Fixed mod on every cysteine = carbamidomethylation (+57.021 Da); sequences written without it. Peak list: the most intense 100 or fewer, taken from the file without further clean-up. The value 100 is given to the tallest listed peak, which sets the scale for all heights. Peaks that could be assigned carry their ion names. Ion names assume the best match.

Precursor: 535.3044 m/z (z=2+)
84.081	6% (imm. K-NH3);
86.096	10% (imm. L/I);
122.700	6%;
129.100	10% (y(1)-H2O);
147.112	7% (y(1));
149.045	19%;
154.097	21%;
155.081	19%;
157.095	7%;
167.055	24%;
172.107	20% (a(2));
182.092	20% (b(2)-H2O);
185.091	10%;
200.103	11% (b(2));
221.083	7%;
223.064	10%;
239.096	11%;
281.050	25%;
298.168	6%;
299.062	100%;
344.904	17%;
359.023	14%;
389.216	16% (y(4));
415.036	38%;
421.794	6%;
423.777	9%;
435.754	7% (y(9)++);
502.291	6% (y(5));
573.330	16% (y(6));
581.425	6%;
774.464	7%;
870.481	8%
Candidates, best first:
* QAPSIALGNAK, probability 99%
Chemical formula: C46H80N14O15
Calculated mass: 1068.5928 Da
Error: +1.4 ppm
Cleavages seen: 5 of 10
Protein match: Na/Pi cotransporter II-related protein (SP_0496, A0A0H2UNQ0)
Position in protein: 335-345
Observed mass: 1068.594 Da
Order not fixed by the main ion series: Q1-A2, P3-I5, G8-A10

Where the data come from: The biological source of the sample is Streptococcus pneumoniae TIGR4. The sample: strain: TIGR4; material: purified 70S ribosome; genotype: wild type; extract: in-gel trypsin digest, three gel slices. Digestion protease: trypsin. Note that the instrument was Q Exactive HF.